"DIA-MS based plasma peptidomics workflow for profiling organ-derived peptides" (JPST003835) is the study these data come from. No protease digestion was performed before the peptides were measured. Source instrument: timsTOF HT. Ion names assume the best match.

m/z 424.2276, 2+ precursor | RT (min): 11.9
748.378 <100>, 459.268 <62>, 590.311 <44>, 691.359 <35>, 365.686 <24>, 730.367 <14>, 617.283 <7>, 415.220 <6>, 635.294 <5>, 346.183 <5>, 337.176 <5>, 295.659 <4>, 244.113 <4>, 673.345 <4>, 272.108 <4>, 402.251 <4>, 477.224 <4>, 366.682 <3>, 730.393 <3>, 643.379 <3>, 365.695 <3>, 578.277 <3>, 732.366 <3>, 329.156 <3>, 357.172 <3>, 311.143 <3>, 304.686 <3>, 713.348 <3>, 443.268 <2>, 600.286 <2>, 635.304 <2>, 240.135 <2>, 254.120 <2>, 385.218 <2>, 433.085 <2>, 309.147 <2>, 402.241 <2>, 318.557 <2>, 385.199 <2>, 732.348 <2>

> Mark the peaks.
b3-H2O = 240.135 | y5(2+) = 295.659 | y6-H2O(2+) = 337.176 | y6(2+) = 346.183 | y7-H2O(2+) = 365.686 | y3-NH3 = 385.218 | prec-H2O(2+) = 415.220 | y4 = 459.268 | y5 = 590.311 | y6-H2O = 673.345 | y6 = 691.359 | y7-H2O = 730.367 | y7 = 748.378

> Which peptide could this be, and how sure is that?
VGTMGNRL (prob. 99%)

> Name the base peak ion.
What appears at m/z 748.378 is y7, namely the last 7 residues (GTMGNRL), charge 1+.

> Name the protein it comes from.
Fructose-bisphosphate aldolase B (Aldob, Q91Y97), residues 37 to 44.

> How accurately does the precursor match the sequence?
By calculation the m/z is 424.2264, which means an error of +2.9 ppm.